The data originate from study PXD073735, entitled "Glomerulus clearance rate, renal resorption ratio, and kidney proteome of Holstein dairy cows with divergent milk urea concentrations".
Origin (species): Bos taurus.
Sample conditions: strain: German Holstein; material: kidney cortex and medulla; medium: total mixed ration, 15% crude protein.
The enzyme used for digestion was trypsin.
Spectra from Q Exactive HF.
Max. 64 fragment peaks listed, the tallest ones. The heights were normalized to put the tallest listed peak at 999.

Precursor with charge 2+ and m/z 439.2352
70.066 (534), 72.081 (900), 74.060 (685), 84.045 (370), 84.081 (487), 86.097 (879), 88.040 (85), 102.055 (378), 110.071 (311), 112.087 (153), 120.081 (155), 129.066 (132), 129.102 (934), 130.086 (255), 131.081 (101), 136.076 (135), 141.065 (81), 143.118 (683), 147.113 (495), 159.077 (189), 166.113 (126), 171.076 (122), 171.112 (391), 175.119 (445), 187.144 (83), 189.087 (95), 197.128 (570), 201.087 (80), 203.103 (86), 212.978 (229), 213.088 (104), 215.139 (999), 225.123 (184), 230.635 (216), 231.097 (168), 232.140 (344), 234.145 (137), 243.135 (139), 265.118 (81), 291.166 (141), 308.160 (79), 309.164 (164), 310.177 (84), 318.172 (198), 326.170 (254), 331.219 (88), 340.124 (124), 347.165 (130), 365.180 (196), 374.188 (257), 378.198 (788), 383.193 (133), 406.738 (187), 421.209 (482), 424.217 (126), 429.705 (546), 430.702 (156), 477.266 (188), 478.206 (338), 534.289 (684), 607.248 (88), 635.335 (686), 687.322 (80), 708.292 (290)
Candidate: EITGVSGSK
Certainty: 0.99
Mass error: +0.7 ppm | Backbone bonds with an ion: 7 of 8 | Taxon: Bos taurus | Residues whose order the peaks leave open: E1-I2
Identified fragments:
70.066 534 ?
72.081 900 imm V
74.060 685 imm T
84.045 370 imm E-H2O
84.081 487 imm K-NH3
86.097 879 imm L/I
88.040 85 ?
102.055 378 a1
110.071 311 ?
112.087 153 ?
120.081 155 ?
129.066 132 ?
129.102 934 y1-H2O
130.086 255 y1-NH3
131.081 101 ?
136.076 135 ?
141.065 81 ?
143.118 683 ?
147.113 495 y1
159.077 189 ?
166.113 126 ?
171.076 122 ?
171.112 391 ?
175.119 445 ?
187.144 83 ?
189.087 95 ?
197.128 570 ?
201.087 80 ?
203.103 86 ?
212.978 229 ?
213.088 104 ?
215.139 999 a2
225.123 184 b2-H2O
230.635 216 ?
231.097 168 ?
232.140 344 ?
234.145 137 y2
243.135 139 b2
265.118 81 ?
291.166 141 y3
308.160 79 ?
309.164 164 y7-H2O(2+)
310.177 84 ?
318.172 198 y7(2+)
326.170 254 b3-H2O
331.219 88 ?
340.124 124 ?
347.165 130 ?
365.180 196 ?
374.188 257 ?
378.198 788 y4
383.193 133 b4-H2O
406.738 187 ?
421.209 482 ?
424.217 126 ?
429.705 546 ?
430.702 156 ?
477.266 188 y5
478.206 338 ?
534.289 684 y6
607.248 88 ?
635.335 686 y7
687.322 80 ?
708.292 290 ?